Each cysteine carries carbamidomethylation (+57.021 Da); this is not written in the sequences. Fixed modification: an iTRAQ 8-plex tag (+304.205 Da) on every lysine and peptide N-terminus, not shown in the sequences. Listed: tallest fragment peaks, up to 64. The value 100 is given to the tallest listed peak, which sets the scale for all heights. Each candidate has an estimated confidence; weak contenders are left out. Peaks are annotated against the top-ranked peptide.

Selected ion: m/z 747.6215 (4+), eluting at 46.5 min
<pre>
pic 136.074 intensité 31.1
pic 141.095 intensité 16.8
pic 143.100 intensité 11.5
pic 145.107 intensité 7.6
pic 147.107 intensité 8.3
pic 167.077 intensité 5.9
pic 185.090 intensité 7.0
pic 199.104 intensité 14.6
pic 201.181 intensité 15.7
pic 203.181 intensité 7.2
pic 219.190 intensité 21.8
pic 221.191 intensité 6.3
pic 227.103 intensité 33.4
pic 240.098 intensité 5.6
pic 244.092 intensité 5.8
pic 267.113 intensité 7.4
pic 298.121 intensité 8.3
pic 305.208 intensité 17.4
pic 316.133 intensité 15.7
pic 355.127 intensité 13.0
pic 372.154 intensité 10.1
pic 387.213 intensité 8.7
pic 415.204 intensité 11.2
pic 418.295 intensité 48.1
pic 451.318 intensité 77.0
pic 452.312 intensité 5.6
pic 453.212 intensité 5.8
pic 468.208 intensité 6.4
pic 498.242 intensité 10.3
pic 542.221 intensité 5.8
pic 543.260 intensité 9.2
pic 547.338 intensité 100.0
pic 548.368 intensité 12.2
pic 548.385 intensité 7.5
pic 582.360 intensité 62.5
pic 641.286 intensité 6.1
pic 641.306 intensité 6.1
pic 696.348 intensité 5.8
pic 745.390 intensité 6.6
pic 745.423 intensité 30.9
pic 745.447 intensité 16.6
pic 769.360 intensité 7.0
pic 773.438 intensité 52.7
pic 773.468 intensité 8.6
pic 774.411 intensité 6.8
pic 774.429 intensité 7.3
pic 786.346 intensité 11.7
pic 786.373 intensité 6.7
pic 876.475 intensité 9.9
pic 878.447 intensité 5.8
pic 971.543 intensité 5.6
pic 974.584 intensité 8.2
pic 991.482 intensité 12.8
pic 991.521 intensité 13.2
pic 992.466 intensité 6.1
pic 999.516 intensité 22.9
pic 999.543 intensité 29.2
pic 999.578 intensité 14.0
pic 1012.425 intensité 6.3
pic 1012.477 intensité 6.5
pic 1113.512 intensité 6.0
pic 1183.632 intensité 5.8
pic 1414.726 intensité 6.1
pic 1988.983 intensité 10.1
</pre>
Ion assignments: 547.338 = b2, 451.318 = y1, 582.360 = y2, 773.438 = b4, 418.295 = b1, 227.103 = int. EP, 136.074 = imm Y, 745.423 = y3, 999.543 = b6, 316.133 = int. PSM, 991.482 = y5, 415.204 = int. PSMV, 1988.983 = y14, 372.154 = int. QQD, 876.475 = y4, 543.260 = int. PSMVQ, 298.121 = int. PSM-H2O, 244.092 = int. QD, 1183.632 = b8, 971.543 = a6
Peptide call: IEPEPEPSMVQQDIVDMYMK (99%)
Mods: only the fixed ones; Theoretical neutral mass: 2986.4951 Da; Error: -12.8 ppm; Bonds covered: 10 of 19; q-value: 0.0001; Measured neutral mass: 2986.457 Da

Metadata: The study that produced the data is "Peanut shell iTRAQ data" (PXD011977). The analysed material came from Arachis hypogaea. Conditions of this sample: run type: fraction series; material: shell; extract: high-pH reversed-phase peptide fraction; itraq channels: mixed treatment conditions. Protein digestion was performed with trypsin. The experiment used TripleTOF 5600 as its mass spectrometer.